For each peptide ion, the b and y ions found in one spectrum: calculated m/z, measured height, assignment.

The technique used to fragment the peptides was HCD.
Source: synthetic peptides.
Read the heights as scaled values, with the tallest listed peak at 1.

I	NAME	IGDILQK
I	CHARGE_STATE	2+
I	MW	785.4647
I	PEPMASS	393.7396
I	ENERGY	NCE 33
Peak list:
673.388 <1.00> = y6
616.366 <0.20> = y5
501.340 <0.28> = y4
399.224 <0.31> = b4
388.255 <0.37> = y3
286.140 <0.99> = b3
275.171 <0.39> = y2
171.113 <0.20> = b2
147.113 <0.27> = y1
$$$$

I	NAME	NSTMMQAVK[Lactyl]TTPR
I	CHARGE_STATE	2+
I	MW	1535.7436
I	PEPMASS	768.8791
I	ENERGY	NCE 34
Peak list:
1422.708 <0.05> = y12
1335.676 <0.17> = y11
1234.628 <0.50> = y10
1103.588 <1.00> = y9
972.547 <0.91> = y8
844.489 <0.78> = y7
773.452 <0.50> = y6
674.383 <0.50> = y5
486.777 <0.03> = y8^2+
474.267 <0.26> = y4
434.170 <0.05> = b4
373.219 <0.15> = y3
303.130 <0.16> = b3
272.172 <0.30> = y2
202.082 <0.32> = b2
175.119 <0.38> = y1
$$$$

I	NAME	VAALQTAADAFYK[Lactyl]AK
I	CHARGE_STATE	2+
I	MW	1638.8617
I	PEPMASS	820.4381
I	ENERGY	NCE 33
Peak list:
1469.763 <0.03> = y13
1398.726 <0.03> = y12
1285.642 <0.20> = y11
1157.584 <0.50> = y10
1056.536 <0.32> = y9
985.499 <0.32> = y8
914.462 <0.22> = y7
799.435 <0.23> = y6
728.398 <0.17> = y5
643.325 <0.03> = y11^2+
581.329 <0.20> = y4
483.293 <0.04> = b5
418.266 <0.28> = y3
355.234 <0.11> = b4
242.150 <1.00> = b3
218.150 <0.08> = y2
171.113 <0.46> = b2
147.113 <0.09> = y1
$$$$

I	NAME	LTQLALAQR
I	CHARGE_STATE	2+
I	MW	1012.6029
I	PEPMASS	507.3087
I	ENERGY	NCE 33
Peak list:
900.526 <0.07> = y8
671.420 <1.00> = y6
558.336 <0.57> = y5
527.319 <0.01> = b5
487.299 <0.24> = y4
456.282 <0.05> = b4
374.215 <0.09> = y3
343.198 <0.50> = b3
215.139 <0.01> = b2
175.119 <0.20> = y1
$$$$

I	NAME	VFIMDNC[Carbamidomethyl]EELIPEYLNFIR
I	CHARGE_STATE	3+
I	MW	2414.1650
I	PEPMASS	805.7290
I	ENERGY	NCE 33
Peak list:
1277.725 <0.01> = y10
1251.538 <0.03> = b10
1164.641 <0.04> = y9
1138.454 <0.10> = b9
1051.557 <1.00> = y8
1009.412 <0.03> = b8
954.504 <0.15> = y7
880.369 <0.03> = b7
825.462 <0.25> = y6
720.339 <0.02> = b6
662.398 <0.07> = y5
606.296 <0.01> = b5
549.314 <0.08> = y4
526.282 <0.16> = y8^2+
491.269 <0.02> = b4
435.271 <0.03> = y3
413.235 <0.02> = y6^2+
360.228 <0.06> = b3
288.203 <0.02> = y2
247.144 <0.08> = b2
175.119 <0.12> = y1
$$$$

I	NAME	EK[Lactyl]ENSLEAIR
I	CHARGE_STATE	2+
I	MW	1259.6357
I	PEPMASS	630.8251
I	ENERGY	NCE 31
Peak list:
931.484 <0.34> = y8
902.410 <0.02> = b7
802.442 <0.07> = y7
773.368 <0.05> = b6
688.399 <0.09> = y6
660.284 <0.01> = b5
601.367 <0.09> = y5
573.251 <0.03> = b4
488.283 <0.18> = y4
459.209 <0.28> = b3
387.187 <0.22> = b6^2+
359.240 <0.08> = y3
330.166 <0.10> = b2
301.187 <0.09> = y5^2+
288.203 <0.07> = y2
175.119 <1.00> = y1
$$$$

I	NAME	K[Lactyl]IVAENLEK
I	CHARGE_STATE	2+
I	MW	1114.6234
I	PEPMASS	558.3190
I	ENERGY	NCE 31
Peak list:
969.525 <0.01> = b8
915.515 <0.13> = y8
840.483 <0.02> = b7
802.430 <1.00> = y7
727.398 <0.04> = b6
703.362 <0.33> = y6
632.325 <0.12> = y5
503.282 <0.11> = y4
484.313 <0.02> = b4
413.276 <0.13> = b3
389.239 <0.05> = y3
352.185 <0.01> = y6^2+
314.207 <0.29> = b2
307.181 <0.01> = b5^2+
276.155 <0.05> = y2
242.660 <0.01> = b4^2+
147.113 <0.17> = y1
$$$$

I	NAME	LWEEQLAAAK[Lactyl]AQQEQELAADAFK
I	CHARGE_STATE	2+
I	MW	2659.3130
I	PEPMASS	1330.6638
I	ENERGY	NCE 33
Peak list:
1975.013 <0.13> = y18
1861.929 <0.32> = y17
1790.892 <0.65> = y16
1719.855 <0.64> = y15
1648.818 <0.62> = y14
1448.702 <1.00> = y13
1377.664 <0.37> = y12
1249.606 <0.44> = y11
1121.547 <0.33> = y10
1012.510 <0.21> = b9
992.505 <0.30> = y9
941.473 <0.20> = b8
870.436 <0.53> = b7
864.446 <0.35> = y8
799.398 <0.38> = b6
735.404 <0.54> = y7
686.314 <0.45> = b5
622.320 <0.84> = y6
558.256 <0.21> = b4
551.282 <0.63> = y5
480.245 <0.41> = y4
429.213 <0.35> = b3
365.218 <0.37> = y3
300.171 <0.58> = b2
294.181 <0.33> = y2
147.113 <0.21> = y1
$$$$

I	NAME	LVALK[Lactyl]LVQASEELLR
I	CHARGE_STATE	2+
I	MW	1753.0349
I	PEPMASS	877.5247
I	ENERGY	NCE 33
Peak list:
1541.890 <0.15> = y13
1470.853 <0.11> = y12
1357.769 <0.46> = y11
1157.652 <1.00> = y10
1044.568 <1.00> = y9
945.500 <0.67> = y8
817.441 <0.41> = y7
809.549 <0.03> = b7
746.404 <0.26> = y6
710.481 <0.10> = b6
659.372 <0.07> = y5
597.397 <0.25> = b5
530.330 <0.10> = y4
401.287 <0.09> = y3
397.281 <0.15> = b4
288.203 <0.09> = y2
284.197 <0.53> = b3
213.160 <0.38> = b2
175.119 <0.22> = y1
$$$$

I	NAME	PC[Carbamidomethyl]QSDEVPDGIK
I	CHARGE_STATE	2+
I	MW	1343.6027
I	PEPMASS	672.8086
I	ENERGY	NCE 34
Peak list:
1247.557 <0.21> = y11
1198.505 <0.01> = b11
1087.527 <0.19> = y10
1085.420 <0.03> = b10
1028.399 <0.02> = b9
959.468 <0.44> = y9
872.436 <0.13> = y8
816.319 <0.10> = b7
757.409 <0.11> = y7
717.251 <0.10> = b6
628.366 <0.16> = y6
624.282 <0.07> = y11^2+
588.208 <0.12> = b5
544.267 <0.03> = y10^2+
529.298 <1.00> = y5
473.181 <0.04> = b4
432.245 <0.05> = y4
386.149 <0.16> = b3
317.218 <0.32> = y3
260.197 <0.07> = y2
258.091 <0.53> = b2
147.113 <0.23> = y1
$$$$